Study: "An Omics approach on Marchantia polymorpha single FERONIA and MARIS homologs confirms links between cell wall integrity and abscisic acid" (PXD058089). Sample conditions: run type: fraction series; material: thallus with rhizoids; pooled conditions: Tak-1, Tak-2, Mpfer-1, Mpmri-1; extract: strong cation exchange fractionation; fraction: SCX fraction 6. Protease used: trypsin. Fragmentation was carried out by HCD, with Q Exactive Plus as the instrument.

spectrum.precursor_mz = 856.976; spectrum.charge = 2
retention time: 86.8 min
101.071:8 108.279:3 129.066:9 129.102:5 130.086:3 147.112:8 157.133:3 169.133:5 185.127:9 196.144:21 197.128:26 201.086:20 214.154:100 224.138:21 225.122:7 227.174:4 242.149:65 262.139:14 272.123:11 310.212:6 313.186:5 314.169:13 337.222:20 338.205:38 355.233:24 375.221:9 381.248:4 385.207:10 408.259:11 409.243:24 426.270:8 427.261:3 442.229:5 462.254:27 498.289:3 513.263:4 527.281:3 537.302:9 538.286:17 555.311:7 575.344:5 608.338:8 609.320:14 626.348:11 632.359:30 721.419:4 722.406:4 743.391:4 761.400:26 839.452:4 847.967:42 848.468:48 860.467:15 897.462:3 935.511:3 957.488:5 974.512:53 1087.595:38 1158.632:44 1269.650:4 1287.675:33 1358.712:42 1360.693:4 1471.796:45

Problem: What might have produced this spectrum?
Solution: QILAEAINVEGLSLDK
Estimated confidence: secure

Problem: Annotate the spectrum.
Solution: 214.154 [a2]; 242.149 [b2]; 974.512 [y9]; 848.468 [parent-H2O^2+ 13C]; 1471.796 [y14]; 1158.632 [y11]; 1358.712 [y13]; 847.967 [parent-H2O^2+]; 338.205 [b3-NH3]; 1087.595 [y10]; 1287.675 [y12]; 632.359 [y6]; 462.254 [y4]; 761.400 [y7]; 409.243 [b4-NH3]; 355.233 [b3]; 224.138 [b2-H2O]; 337.222 [b3-H2O]; 201.086 [AE internal]; 538.286 [b5-NH3]; 860.467 [y8]; 262.139 [y2]; 609.320 [b6-NH3]; 314.169 [LAE internal]; 272.123 [AEA internal]; 408.259 [b4-H2O]; 626.348 [b6]; 385.207 [LAEA internal]; 185.127 [LA internal]; 537.302 [b5-H2O]; 375.221 [y3]; 426.270 [b4]; 147.112 [y1]; 101.071 [a1]; 608.338 [b6-H2O]; 555.311 [b5]; 225.122 [b2-NH3]; 957.488 [y9-NH3]; 129.102 [y1-H2O]; 743.391 [y7-H2O]; 227.174 [IL internal]; 721.419 [b7-H2O]; 722.406 [b7-NH3]; 935.511 [b9-NH3]; 130.086 [y1-NH3]; 157.133 [LA-CO internal]